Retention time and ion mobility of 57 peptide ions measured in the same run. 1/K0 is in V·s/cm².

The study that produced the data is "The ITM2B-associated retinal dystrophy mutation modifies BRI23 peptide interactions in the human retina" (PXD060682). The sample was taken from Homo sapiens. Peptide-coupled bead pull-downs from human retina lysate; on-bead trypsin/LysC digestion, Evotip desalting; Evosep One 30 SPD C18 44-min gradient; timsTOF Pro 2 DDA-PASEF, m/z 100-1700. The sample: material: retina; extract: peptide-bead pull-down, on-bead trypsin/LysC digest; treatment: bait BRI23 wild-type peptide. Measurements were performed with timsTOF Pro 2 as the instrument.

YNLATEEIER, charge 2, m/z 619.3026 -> 1/K0 0.929, RT 20.2 min
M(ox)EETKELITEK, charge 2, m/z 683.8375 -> 1/K0 0.997, RT 13.2 min
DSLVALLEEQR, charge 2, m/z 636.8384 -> 1/K0 0.980, RT 38.4 min
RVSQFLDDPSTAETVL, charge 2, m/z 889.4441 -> 1/K0 1.115, RT 33.3 min
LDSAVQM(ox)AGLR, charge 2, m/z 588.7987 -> 1/K0 0.890, RT 23.3 min
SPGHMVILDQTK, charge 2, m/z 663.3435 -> 1/K0 0.974, RT 16.9 min
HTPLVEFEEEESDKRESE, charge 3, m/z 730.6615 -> 1/K0 0.973, RT 21.2 min
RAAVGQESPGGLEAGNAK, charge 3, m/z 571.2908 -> 1/K0 0.892, RT 10.3 min
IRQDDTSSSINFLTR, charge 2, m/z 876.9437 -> 1/K0 1.118, RT 25.3 min
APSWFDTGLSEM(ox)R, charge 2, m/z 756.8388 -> 1/K0 0.998, RT 36.6 min
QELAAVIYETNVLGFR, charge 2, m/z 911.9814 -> 1/K0 1.150, RT 42.2 min
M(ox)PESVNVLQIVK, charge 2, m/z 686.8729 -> 1/K0 0.987, RT 35.3 min
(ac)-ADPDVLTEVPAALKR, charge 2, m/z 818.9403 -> 1/K0 1.109, RT 36.6 min
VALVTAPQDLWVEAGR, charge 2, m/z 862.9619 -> 1/K0 1.111, RT 37.7 min
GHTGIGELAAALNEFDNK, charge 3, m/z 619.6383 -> 1/K0 0.937, RT 38.6 min
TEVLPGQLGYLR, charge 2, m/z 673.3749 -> 1/K0 0.979, RT 32.1 min
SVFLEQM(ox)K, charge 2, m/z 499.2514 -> 1/K0 0.829, RT 23.9 min
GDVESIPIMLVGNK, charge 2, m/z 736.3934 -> 1/K0 0.988, RT 37.1 min
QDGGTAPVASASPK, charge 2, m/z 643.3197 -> 1/K0 0.933, RT 8.1 min
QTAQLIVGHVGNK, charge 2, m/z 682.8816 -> 1/K0 1.016, RT 16.1 min
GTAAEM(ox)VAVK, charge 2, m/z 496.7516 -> 1/K0 0.811, RT 14.2 min
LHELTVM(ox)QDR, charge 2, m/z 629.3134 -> 1/K0 0.920, RT 16.6 min
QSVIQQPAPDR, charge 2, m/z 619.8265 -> 1/K0 0.905, RT 11.5 min
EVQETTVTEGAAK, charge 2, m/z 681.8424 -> 1/K0 0.950, RT 9.3 min
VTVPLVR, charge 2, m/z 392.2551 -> 1/K0 0.757, RT 21.4 min
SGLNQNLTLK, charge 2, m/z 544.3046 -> 1/K0 0.874, RT 18.5 min
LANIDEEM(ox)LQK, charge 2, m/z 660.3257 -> 1/K0 0.963, RT 24.4 min
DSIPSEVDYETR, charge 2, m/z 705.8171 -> 1/K0 0.979, RT 19.7 min
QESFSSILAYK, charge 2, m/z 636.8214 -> 1/K0 0.929, RT 32.3 min
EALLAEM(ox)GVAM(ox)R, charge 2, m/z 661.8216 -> 1/K0 0.954, RT 36.2 min
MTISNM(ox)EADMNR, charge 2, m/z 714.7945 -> 1/K0 0.980, RT 24.4 min
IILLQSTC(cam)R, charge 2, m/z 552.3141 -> 1/K0 0.876, RT 27.9 min
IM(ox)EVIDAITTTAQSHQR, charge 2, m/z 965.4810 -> 1/K0 1.238, RT 34.1 min
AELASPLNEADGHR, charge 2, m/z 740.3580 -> 1/K0 1.018, RT 16.6 min
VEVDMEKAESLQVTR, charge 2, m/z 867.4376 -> 1/K0 1.144, RT 22.8 min
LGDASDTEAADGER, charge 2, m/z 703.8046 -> 1/K0 0.952, RT 8.3 min
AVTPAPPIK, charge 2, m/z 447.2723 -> 1/K0 0.777, RT 14.5 min
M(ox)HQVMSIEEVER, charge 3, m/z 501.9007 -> 1/K0 0.771, RT 18.1 min
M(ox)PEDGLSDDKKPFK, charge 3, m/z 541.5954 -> 1/K0 0.814, RT 13.6 min
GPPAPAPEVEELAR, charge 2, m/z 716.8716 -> 1/K0 1.005, RT 26.5 min
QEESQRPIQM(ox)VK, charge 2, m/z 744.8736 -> 1/K0 1.038, RT 7.4 min
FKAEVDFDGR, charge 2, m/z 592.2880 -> 1/K0 0.920, RT 18.7 min
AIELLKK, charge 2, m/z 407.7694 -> 1/K0 0.767, RT 15.3 min
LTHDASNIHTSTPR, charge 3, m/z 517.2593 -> 1/K0 0.833, RT 7.0 min
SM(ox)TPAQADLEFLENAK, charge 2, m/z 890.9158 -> 1/K0 1.116, RT 37.8 min
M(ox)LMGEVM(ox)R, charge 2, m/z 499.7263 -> 1/K0 0.825, RT 23.6 min
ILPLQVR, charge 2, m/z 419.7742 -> 1/K0 0.783, RT 24.7 min
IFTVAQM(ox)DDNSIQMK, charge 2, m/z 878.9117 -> 1/K0 1.116, RT 31.7 min
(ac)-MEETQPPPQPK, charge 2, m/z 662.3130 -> 1/K0 0.966, RT 15.3 min
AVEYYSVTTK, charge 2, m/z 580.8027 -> 1/K0 0.931, RT 16.0 min
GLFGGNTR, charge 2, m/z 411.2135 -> 1/K0 0.762, RT 15.3 min
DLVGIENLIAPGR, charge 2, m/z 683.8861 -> 1/K0 0.952, RT 40.7 min
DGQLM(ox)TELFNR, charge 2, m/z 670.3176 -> 1/K0 0.967, RT 36.3 min
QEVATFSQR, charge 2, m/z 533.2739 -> 1/K0 0.868, RT 11.7 min
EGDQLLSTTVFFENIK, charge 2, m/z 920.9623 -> 1/K0 1.154, RT 41.9 min
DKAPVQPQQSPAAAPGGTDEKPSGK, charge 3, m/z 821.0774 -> 1/K0 0.922, RT 9.3 min
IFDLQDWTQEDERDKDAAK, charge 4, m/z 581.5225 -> 1/K0 0.819, RT 31.1 min